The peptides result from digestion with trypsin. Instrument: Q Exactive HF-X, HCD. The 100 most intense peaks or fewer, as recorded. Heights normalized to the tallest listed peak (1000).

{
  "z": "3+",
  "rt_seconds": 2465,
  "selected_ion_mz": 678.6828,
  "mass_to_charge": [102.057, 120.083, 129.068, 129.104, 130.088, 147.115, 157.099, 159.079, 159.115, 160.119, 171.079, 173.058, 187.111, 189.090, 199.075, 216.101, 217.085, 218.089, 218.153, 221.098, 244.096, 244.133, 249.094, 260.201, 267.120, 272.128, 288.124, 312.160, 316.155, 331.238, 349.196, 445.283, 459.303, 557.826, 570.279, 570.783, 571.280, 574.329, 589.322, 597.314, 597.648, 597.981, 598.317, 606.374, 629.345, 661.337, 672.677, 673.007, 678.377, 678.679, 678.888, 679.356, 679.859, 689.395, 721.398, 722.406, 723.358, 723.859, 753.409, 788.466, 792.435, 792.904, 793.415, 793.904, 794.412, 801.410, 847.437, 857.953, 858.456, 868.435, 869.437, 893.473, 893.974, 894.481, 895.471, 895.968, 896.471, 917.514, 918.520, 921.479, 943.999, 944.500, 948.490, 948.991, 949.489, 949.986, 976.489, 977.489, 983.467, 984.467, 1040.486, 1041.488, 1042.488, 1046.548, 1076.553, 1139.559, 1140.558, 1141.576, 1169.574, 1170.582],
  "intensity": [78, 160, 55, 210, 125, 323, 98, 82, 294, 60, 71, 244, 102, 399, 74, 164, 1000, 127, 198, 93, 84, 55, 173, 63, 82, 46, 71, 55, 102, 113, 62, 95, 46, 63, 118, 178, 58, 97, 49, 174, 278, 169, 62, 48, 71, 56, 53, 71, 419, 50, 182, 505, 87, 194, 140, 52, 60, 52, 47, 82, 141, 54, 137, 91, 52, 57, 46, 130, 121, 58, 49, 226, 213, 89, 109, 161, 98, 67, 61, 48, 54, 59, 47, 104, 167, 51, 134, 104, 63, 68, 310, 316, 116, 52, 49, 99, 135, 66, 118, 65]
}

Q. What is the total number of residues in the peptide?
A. Residues: 18.

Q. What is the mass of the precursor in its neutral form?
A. 2033.027 Da, from (m/z − 1.00728) × 3.

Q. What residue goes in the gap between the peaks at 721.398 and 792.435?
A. gap=71.037; residue=alanine (A); residue mass=71.037

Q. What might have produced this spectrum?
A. M[Oxidation]TALRPPTNDEAFEGQIK [0.99]

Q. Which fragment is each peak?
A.
102.057,immonium E
120.083,immonium F
129.104,y_1-18
130.088,y_1-17
147.115,y_1
221.098,a_2
249.094,b_2
260.201,y_2
445.283,y_4
574.329,y_5
589.322,b_5
672.677,prec-18^3
673.007,prec-18^3 iso1
678.679,prec^3
721.398,y_6
722.406,y_6 iso1
723.358,y_13^2
723.859,y_13^2 iso1
792.435,y_7
792.904,y_14-17^2
801.410,y_14^2
857.953,y_15^2
858.456,y_15^2 iso1
893.473,y_16^2
893.974,y_16^2 iso1
894.481,y_16^2 iso2
921.479,y_8
943.999,y_17^2
944.500,y_17^2 iso1
Apparently also in the isolation window: SEVGDDM[Oxidation]FQLAK (2+), giving b_2 217.085, y_2 218.153, b_3 316.155, y_3 331.238, y_4 459.303, y_5 606.374, y_6 753.409, y_7 868.435, y_8 983.467, y_9 1040.486, y_10 1139.559